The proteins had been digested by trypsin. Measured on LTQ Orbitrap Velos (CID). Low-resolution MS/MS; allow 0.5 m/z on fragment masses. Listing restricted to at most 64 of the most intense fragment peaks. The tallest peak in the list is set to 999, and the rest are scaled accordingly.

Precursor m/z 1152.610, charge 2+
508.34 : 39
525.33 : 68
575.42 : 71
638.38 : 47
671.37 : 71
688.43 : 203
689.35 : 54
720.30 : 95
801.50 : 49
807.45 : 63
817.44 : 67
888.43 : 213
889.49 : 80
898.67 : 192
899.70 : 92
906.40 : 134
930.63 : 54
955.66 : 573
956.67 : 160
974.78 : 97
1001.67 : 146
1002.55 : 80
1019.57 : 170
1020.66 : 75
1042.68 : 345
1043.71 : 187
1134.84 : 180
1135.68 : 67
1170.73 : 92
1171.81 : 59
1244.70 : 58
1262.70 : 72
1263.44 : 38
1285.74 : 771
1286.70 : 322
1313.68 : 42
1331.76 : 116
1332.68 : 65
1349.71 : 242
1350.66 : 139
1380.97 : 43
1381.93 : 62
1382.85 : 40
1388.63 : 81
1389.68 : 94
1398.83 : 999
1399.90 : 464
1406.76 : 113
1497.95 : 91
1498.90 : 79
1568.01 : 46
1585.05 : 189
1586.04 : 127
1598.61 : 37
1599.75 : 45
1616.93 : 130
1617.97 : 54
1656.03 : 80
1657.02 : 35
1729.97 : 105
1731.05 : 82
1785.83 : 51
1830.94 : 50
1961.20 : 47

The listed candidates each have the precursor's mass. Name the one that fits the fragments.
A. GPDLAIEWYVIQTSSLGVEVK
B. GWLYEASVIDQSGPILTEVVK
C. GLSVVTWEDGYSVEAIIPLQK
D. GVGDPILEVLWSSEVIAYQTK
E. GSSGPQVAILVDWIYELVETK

Best fit: B
b and y ions matched: 1 for A, 24 for B, 1 for C, 0 for D and 0 for E.

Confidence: 99%
Matched peaks:
575.42	y5
688.43	y6
689.35	y6 iso1
720.30	b6
801.50	y7
807.45	b7
888.43	b8-H2O
889.49	b8-H2O iso1
898.67	y8
899.70	y8 iso1
906.40	b8
955.66	y9
956.67	y9 iso1
974.78	y18 2+
1001.67	b9-H2O
1002.55	b9-H2O iso1
1019.57	b9
1020.66	b9 iso1
1042.68	y10
1043.71	y10 iso1
1170.73	y11
1171.81	y11 iso1
1244.70	b11-H2O
1262.70	b11
1285.74	y12
1286.70	y12 iso1
1331.76	b12-H2O
1349.71	b12
1350.66	b12 iso1
1380.97	y13-H2O
1381.93	y13-NH3
1382.85	y13-NH3 iso1
1388.63	b13-H2O
1389.68	b13-NH3
1398.83	y13
1399.90	y13 iso1
1406.76	b13
1497.95	y14
1498.90	y14 iso1
1568.01	y15-NH3
1585.05	y15
1586.04	y15 iso1
1599.75	b15-NH3
1616.93	b15
1617.97	b15 iso1
1656.03	y16
1657.02	y16 iso1
1729.97	b16
1731.05	b16 iso1
1830.94	b17